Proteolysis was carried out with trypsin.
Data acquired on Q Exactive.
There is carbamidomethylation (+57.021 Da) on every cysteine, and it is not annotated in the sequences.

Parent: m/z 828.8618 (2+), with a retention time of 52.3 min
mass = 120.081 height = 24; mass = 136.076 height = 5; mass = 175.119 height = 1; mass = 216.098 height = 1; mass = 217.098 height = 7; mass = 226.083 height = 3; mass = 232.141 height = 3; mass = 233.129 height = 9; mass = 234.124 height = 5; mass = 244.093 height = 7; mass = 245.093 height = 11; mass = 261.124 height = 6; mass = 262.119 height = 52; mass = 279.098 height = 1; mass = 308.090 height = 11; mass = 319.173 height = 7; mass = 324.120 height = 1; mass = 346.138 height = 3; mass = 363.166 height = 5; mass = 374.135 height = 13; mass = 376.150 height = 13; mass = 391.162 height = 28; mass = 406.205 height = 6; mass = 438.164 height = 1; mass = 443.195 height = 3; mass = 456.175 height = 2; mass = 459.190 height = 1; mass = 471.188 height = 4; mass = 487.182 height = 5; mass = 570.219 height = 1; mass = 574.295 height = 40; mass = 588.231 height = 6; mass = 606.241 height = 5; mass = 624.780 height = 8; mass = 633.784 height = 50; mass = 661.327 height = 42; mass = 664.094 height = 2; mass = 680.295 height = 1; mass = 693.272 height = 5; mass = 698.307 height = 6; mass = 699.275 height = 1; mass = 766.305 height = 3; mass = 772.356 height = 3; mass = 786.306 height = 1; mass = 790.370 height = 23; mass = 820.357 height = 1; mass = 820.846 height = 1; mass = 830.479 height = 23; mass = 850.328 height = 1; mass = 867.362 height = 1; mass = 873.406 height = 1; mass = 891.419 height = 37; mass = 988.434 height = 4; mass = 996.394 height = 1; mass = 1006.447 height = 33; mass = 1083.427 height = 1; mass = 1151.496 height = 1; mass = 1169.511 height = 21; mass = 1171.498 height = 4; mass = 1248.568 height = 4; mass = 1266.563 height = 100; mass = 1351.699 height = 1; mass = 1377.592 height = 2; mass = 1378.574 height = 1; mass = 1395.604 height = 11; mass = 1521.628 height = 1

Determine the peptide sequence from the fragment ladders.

The precursor has m/z 828.8618 and charge 2+, which gives a neutral mass of 1655.709 Da.

y series, reading in from the C-terminus, initial value water plus a proton (19.018):
y1 175.119: +156.101 = R
y2 232.141: +57.022 = G
y3 319.173: +87.032 = S
y4 406.205: +87.032 = S
y6 574.295: +168.090 = maybe A + P; order not shown
y7 661.327: +87.032 = S
y8 790.370: +129.043 = E
y9 891.419: +101.049 = T
y10 1006.447: +115.028 = D
y11 1169.511: +163.064 = Y
y12 1266.563: +97.052 = P
y13 1395.604: +129.041 = E
What is left from the last y ion to MH+: 261.11 = maybe F + N; order not shown

Beginning at a proton (1.007), read the b ions from the N-terminus:
b2 262.119: +261.112 = maybe F + N; order not shown
b3 391.162: +129.043 = E
b(n) 766.305: +375.143 = a gap of unknown composition
b(n) 996.394: +230.089 = maybe E + T, or M + V; order not shown
b(n) 1083.427: +87.033 = S

Result: [gap 261.112]EPYDTES[gap 168.090]SSGR, incomplete where a mass is shown.

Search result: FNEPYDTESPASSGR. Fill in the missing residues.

261.112 Da is FN, whose residues add up to 261.111.
168.090 Da is PA, whose residues add up to 168.090.
Peptide mass: 1655.706 Da (calculated).

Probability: 0.99
Fragment annotation: 1266.563 = y12 | 262.119 = b2 | 633.784 = y12(2+) | 661.327 = y7 | 574.295 = y6 | 891.419 = y9 | 1006.447 = y10 | 391.162 = b3 | 120.081 = Imm-F | 790.370 = y8 | 1169.511 = y11 | 376.150 = int. PYD | 374.135 = b3-NH3 | 245.093 = b2-NH3 | 1395.604 = y13 | 233.129 = int. PY-CO | 624.780 = y12-H2O(2+) | 244.093 = int. NE | 319.173 = y3 | 698.307 = y13(2+) | 406.205 = y4 | 261.124 = int. PY | 606.241 = int. PYDTE | 136.076 = Imm-Y | 234.124 = a2 | 363.166 = a3 | 693.272 = int. PYDTES | 988.434 = y10-H2O | 471.188 = b4-NH3 | 232.141 = y2 | 226.083 = int. NE-H2O | 772.356 = y8-H2O | 766.305 = b6 | 1377.592 = y13-H2O | 873.406 = y9-H2O | 850.328 = b7-NH3 | 1083.427 = b9 | 1378.574 = y13-NH3 | 996.394 = b8 | 216.098 = int. NE-CO | 279.098 = int. YD | 1151.496 = y11-H2O | 175.119 = y1